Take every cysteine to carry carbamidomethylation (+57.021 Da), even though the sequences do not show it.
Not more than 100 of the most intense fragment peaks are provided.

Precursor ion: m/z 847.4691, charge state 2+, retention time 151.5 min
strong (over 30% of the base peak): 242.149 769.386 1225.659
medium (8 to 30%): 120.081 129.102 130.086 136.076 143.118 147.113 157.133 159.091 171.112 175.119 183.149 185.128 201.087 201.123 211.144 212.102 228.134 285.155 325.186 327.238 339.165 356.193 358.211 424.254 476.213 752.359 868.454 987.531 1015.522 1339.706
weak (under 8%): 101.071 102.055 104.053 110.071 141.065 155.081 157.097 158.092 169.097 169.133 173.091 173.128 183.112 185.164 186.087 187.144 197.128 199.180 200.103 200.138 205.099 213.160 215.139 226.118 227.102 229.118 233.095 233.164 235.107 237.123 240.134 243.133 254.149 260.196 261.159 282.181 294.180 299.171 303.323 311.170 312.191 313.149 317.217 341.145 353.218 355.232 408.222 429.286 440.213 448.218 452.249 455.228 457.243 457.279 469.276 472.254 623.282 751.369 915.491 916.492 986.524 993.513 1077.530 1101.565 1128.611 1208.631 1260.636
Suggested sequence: ALGLNPLFIPSNYFK
Confidence: 0.99
Other possibilities: none in contention
Modified residues: none | Chemical formula: C83H124N18O20 | Calculated mass: 1692.9239 Da | Precursor mass error: -0.2 ppm | Explained intensity: 41% | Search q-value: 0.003
Fragment annotation: 147.11 (y1); 294.18 (y2); 457.24 (y3); 868.45 (y7); 1015.52 (y8); 1128.61 (y9); 1225.66 (y10); 1339.71 (y11); 185.13 (b2); 242.15 (b3); 355.23 (b4); 469.28 (b5); 129.10 (y1-18); 130.09 (y1-17); 440.21 (y3-17); 1208.63 (y10-17); 452.25 (b5-17); 157.13 (a2); 327.24 (a4); 285.16 (int. GLN); 325.19 (int. LNP); 358.21 (int. PLF); 472.25 (int. NPLF); 120.08 (imm(F)); 136.08 (imm(Y))

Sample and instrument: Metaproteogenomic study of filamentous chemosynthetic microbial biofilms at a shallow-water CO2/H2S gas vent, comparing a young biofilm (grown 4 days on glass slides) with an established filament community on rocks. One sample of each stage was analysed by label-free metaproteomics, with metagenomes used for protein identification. Recorded for this sample: organism: microbial mat metagenome (Epsilon- and Gammaproteobacteria); material: filamentous microbial biofilm; setting: shallow-water marine gas vent, about 3 m depth; extract: total protein, Laemmli buffer and urea, in-gel trypsin digest; method: label-free nanoLC-MS/MS, C18, Q Exactive HF, data-dependent acquisition. Protease: trypsin.